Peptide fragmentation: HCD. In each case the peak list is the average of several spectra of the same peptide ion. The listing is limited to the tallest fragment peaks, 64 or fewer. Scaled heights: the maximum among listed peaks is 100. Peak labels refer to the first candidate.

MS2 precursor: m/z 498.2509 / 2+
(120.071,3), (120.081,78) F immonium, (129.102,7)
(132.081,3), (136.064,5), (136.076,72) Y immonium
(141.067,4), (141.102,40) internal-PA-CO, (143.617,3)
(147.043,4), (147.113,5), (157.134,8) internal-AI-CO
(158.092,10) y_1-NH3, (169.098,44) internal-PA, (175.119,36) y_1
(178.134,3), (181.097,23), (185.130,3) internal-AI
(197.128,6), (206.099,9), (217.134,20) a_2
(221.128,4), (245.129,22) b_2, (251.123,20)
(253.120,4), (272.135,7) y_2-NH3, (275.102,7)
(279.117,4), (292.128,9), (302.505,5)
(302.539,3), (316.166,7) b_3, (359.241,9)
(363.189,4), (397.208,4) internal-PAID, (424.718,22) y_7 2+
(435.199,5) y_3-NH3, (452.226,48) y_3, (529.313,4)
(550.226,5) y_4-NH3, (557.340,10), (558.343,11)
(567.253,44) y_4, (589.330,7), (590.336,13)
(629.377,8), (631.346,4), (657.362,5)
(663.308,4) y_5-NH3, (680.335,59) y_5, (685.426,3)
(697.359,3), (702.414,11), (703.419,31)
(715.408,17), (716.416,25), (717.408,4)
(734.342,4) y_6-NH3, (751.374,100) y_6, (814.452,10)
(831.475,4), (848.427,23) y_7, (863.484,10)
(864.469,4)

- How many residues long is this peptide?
  8 amino acid residues.

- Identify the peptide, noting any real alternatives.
  1. FPAIDYNR, probability 99%

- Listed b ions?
  b2 and b3.

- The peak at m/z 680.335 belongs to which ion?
  The ion at m/z 680.335 is y_5, corresponding to the last 5 residues (IDYNR), charge 1+.